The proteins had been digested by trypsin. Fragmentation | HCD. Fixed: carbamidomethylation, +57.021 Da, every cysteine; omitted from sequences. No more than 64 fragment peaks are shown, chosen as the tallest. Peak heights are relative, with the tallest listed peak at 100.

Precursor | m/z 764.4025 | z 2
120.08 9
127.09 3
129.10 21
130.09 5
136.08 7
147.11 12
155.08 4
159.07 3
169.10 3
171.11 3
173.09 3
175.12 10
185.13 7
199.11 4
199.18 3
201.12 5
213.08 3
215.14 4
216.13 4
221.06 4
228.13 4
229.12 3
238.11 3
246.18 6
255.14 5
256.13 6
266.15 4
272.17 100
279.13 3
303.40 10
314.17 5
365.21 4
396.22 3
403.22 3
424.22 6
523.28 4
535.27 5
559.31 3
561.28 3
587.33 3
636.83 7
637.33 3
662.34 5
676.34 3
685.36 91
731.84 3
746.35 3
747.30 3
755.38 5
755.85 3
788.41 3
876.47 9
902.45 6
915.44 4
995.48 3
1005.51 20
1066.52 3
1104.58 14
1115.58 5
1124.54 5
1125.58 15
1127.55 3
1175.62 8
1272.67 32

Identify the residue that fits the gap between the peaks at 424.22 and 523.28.
The match is valine (V): gap 99.06, residue mass 99.07.

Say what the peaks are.
y1 = 147.11, y2 = 246.18, y5 = 561.28, y6 = 662.34, y8 = 876.47, y9 = 1005.51, y10 = 1104.58, y11 = 1175.62, y12 = 1272.67, y12(2+) = 636.83, y13(2+) = 685.36, b2 = 159.07, b3 = 256.13, b5 = 424.22, b6 = 523.28, y1-18 = 129.10, y1-17 = 130.09, y7-17 = 746.35, b3-18 = 238.11, a3 = 228.13, parent-18(2+) = 755.38, internal GP-28 = 127.09, internal GP = 155.08, internal PA = 169.10, internal AV = 171.11, internal TA = 173.09, internal VE-28 = 201.12, internal LT = 215.14, internal VE = 229.12, internal PPA = 266.15

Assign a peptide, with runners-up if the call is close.
1) TGPPAVELTTADEVK (0.99)

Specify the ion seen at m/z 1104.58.
The signal at m/z 1104.58 is annotated y10: the last 10 residues (VELTTADEVK), charge 1+.